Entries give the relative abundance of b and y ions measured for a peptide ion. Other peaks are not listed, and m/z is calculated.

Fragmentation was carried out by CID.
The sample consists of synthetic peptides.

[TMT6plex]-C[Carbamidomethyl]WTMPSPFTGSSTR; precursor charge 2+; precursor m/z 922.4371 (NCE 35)
    363.199   2 "y3"
    390.201   30 "b1"
    507.252   4 "y5"
    576.280   15 "b2"
    608.300   4 "y6"
    677.328   39 "b3"
    755.368   2 "y7"
    808.368   47 "b4"
    852.421   17 "y8"
    905.421   8 "b5"
    939.453   5 "y9"
    992.453   18 "b6"
    1036.506   100 "y10"
    1167.546   29 "y11"
    1236.574   6 "b8"
    1268.594   27 "y12"
    1337.622   4 "b9"
    1394.643   1 "b10"
    1454.673   28 "y13"
    1481.675   2 "b11"
    1669.755   4 "b13"

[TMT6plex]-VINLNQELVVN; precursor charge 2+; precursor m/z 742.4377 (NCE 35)
    232.129   22 "y2"
    331.198   11 "y3"
    669.450   22 "b4"
    701.383   44 "y6"
    911.551   11 "b6"
    1040.594   22 "b7"
    1153.678   56 "b8"
    1155.637   11 "y10"
    1252.746   100 "b9"

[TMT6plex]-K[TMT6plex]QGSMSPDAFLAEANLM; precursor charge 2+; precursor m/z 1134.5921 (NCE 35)
    587.428   7 "b1"
    645.350   41 "b8++"
    680.868   30 "b9++"
    715.487   5 "b2"
    754.403   41 "b10++"
    761.386   1 "y7"
    772.508   3 "b3"
    810.945   68 "b11++"
    846.463   40 "b12++"
    859.540   5 "b4"
    910.984   100 "b13++"
    946.503   67 "b14++"
    979.492   2 "y9"
    990.581   15 "b5"
    1003.524   89 "b15++"
    1060.067   62 "b16++"
    1077.613   28 "b6"
    1094.519   1 "y10"
    1174.665   1 "b7"
    1191.571   4 "y11"
    1278.604   1 "y12"
    1289.692   39 "b8"
    1360.729   13 "b9"
    1507.798   16 "b10"
    1620.882   14 "b11"
    1691.919   9 "b12"
    1820.962   3 "b13"
    1891.999   2 "b14"

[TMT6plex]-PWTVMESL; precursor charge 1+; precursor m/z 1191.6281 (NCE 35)
    513.302   14 "b2"
    614.350   31 "b3"
    713.418   49 "b4"
    844.459   46 "b5"
    973.501   100 "b6"
    1060.533   57 "b7"

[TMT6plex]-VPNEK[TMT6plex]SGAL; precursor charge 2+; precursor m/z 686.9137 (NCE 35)
    329.239   41 "b1"
    513.821   9 "b5++"
    522.798   11 "y8++"
    540.334   1 "b3"
    557.337   7 "b6++"
    585.848   9 "b7++"
    621.366   27 "b8++"
    669.377   9 "b4"
    704.450   8 "y5"
    833.493   2 "y6"
    947.536   2 "y7"
    1026.635   2 "b5"
    1044.589   100 "y8"

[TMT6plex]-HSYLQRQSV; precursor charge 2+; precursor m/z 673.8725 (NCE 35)
    333.177   2 "y3"
    365.708   5 "b4++"
    367.229   33 "b1"
    429.737   10 "b5++"
    454.261   17 "b2"
    489.278   12 "y4"
    507.788   91 "b6++"
    571.817   29 "b7++"
    615.333   62 "b8++"
    617.324   43 "b3"
    730.421   59 "y6"
    858.467   33 "b5"
    893.484   32 "y7"
    980.516   100 "y8"
    1014.568   6 "b6"

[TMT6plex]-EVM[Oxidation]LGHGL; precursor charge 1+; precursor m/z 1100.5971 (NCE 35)
    359.213   7 "b1"
    458.281   19 "b2"
    496.288   4 "y5"
    605.317   29 "b3"
    643.323   12 "y6"
    718.401   31 "b4"
    742.392   25 "y7"
    775.422   40 "b5"
    912.481   100 "b6"
    969.503   48 "b7"

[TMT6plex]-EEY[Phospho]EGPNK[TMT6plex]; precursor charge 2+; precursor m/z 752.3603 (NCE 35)
    359.213   32 "b1"
    376.276   59 "y1"
    488.255   32 "b2"
    490.319   14 "y2"
    573.258   4 "y7++"
    587.371   49 "y3"
    644.393   100 "y4"
    731.285   64 "b3"
    773.435   17 "y5"
    860.328   72 "b4"
    917.349   44 "b5"
    1014.402   9 "b6"
    1016.465   26 "y6"
    1128.445   65 "b7"
    1145.508   17 "y7"

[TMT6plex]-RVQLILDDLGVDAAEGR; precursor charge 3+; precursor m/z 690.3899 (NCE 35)
    232.140   9 "y2"
    307.203   3 "b3++"
    361.183   2 "y3"
    363.745   5 "b4++"
    386.271   1 "b1"
    420.287   14 "b5++"
    432.220   5 "y4"
    476.829   12 "b6++"
    485.340   7 "b2"
    503.257   43 "y5"
    534.342   74 "b7++"
    591.856   100 "b8++"
    613.398   3 "b3"
    615.802   1 "y12++"
    618.284   28 "y6"
    648.398   45 "b9++"
    672.344   3 "y13++"
    676.909   31 "b10++"
    717.353   11 "y7"
    726.482   27 "b4"
    728.886   1 "y14++"
    774.374   49 "y8"
    783.956   70 "b12++"
    819.475   12 "b13++"
    839.566   7 "b5"
    854.993   9 "b14++"
    887.458   35 "y9"
    919.515   30 "b15++"
    948.025   2 "b16++"
    952.651   3 "b6"
    1002.485   30 "y10"
    1067.677   3 "b7"
    1117.512   7 "y11"
    1182.704   4 "b8"
    1230.596   5 "y12"
    1295.788   1 "b9"
    1343.680   1 "y13"
    1352.810   2 "b10"

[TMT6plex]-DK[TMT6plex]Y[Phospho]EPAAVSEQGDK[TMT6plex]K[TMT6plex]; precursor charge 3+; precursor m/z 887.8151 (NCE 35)
    345.197   14 "b1"
    367.270   100 "y2++"
    376.276   15 "y1"
    424.784   4 "y3++"
    453.295   8 "y4++"
    473.246   4 "b3++"
    517.324   22 "y5++"
    537.767   10 "b4++"
    581.845   8 "y6++"
    586.294   8 "b5++"
    621.812   11 "b6++"
    625.361   29 "y7++"
    657.331   34 "b7++"
    674.895   11 "y8++"
    702.455   8 "b2"
    706.865   33 "b8++"
    710.414   35 "y9++"
    733.534   38 "y2"
    750.381   3 "b9++"
    794.459   39 "y11++"
    814.902   14 "b10++"
    858.980   16 "y12++"
    878.932   53 "b11++"
    905.582   16 "y4"
    907.442   3 "b12++"
    945.485   6 "b3"
    964.956   15 "b13++"
    980.495   8 "y13++"
    1033.641   10 "y5"
    1074.527   25 "b4"
    1143.585   10 "b14++"
    1159.124   27 "y14++"
    1162.683   8 "y6"
    1171.580   3 "b5"
    1242.617   11 "b6"
    1249.715   24 "y7"
    1313.654   9 "b7"
    1348.784   6 "y8"
    1412.723   10 "b8"
    1419.821   5 "y9"
    1490.858   1 "y10"
    1587.911   5 "y11"
    1628.797   4 "b10"
    1756.856   1 "b11"
    1928.904   19 "b13"

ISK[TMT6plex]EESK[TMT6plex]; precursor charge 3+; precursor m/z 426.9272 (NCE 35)
    201.123   10 "b2"
    232.158   3 "y2++"
    279.694   6 "b3++"
    296.679   2 "y3++"
    344.216   14 "b4++"
    361.200   6 "y4++"
    376.276   28 "y1"
    408.737   56 "b5++"
    452.253   6 "b6++"
    463.308   100 "y2"
    539.829   59 "y5++"
    558.381   11 "b3"
    583.345   45 "y6++"
    592.350   25 "y3"
    687.424   3 "b4"
    721.393   3 "y4"

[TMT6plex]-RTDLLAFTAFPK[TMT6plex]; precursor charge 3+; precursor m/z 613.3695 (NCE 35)
    237.168   6 "y2++"
    301.677   9 "b3++"
    310.702   5 "y3++"
    346.221   1 "y4++"
    358.219   3 "b4++"
    376.276   17 "y1"
    386.271   2 "b1"
    414.761   8 "b5++"
    450.279   11 "b6++"
    470.279   7 "y6++"
    473.328   90 "y2"
    487.319   2 "b2"
    523.813   27 "b7++"
    562.339   3 "y8++"
    574.337   42 "b8++"
    602.346   17 "b3"
    620.397   10 "y3"
    676.395   2 "y10++"
    683.390   100 "b10++"
    691.434   14 "y4"
    715.430   3 "b4"
    731.916   2 "b11++"
    792.482   8 "y5"
    828.514   2 "b5"
    899.551   6 "b6"
    939.550   8 "y6"
    1010.587   1 "y7"
    1046.620   3 "b7"
    1147.667   1 "b8"
    1218.704   4 "b9"
    1236.755   2 "y9"
    1365.773   1 "b10"

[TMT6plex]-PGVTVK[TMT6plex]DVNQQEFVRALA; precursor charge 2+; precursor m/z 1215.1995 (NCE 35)
    384.244   5 "b2"
    430.277   2 "y4"
    483.313   10 "b3"
    529.346   4 "y5"
    531.291   1 "y9++"
    584.361   11 "b4"
    588.312   2 "y10++"
    676.414   13 "y6"
    683.429   9 "b5"
    684.916   5 "b9++"
    748.945   2 "b10++"
    805.457   6 "y7"
    812.975   9 "b11++"
    873.989   13 "y13++"
    877.496   12 "b12++"
    923.523   13 "y14++"
    933.515   12 "y8"
    951.030   17 "b13++"
    974.047   10 "y15++"
    1000.565   19 "b14++"
    1023.581   3 "y16++"
    1040.687   25 "b6"
    1052.092   5 "y17++"
    1061.574   14 "y9"
    1078.615   16 "b15++"
    1114.134   35 "b16++"
    1155.714   100 "b7"
    1170.676   87 "b17++"
    1175.617   32 "y10"
    1254.782   10 "b8"
    1274.685   97 "y11"
    1368.825   11 "b9"
    1389.712   26 "y12"
    1496.884   8 "b10"
    1624.942   5 "b11"
    1746.970   19 "y13"
    1753.985   12 "b12"
    1846.038   7 "y14"
    1901.053   3 "b13"
    1947.086   15 "y15"
    2000.122   3 "b14"

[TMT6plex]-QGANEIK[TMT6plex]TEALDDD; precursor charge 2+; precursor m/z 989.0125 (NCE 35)
    358.229   6 "b1"
    486.287   4 "b3"
    548.220   2 "y5"
    600.330   11 "b4"
    624.830   3 "y9++"
    650.885   9 "b8++"
    689.351   2 "y10++"
    715.406   38 "b9++"
    729.373   24 "b5"
    746.372   4 "y11++"
    750.925   24 "b10++"
    778.310   2 "y7"
    781.891   2 "y12++"
    807.467   28 "b11++"
    810.402   3 "y13++"
    842.457   11 "b6"
    864.980   94 "b12++"
    922.494   100 "b13++"
    1135.568   10 "y8"
    1199.715   4 "b7"
    1248.652   9 "y9"
    1300.763   2 "b8"
    1377.695   1 "y10"
    1429.805   1 "b9"
    1491.738   4 "y11"
    1500.842   2 "b10"
    1619.796   18 "y13"
    1728.953   1 "b12"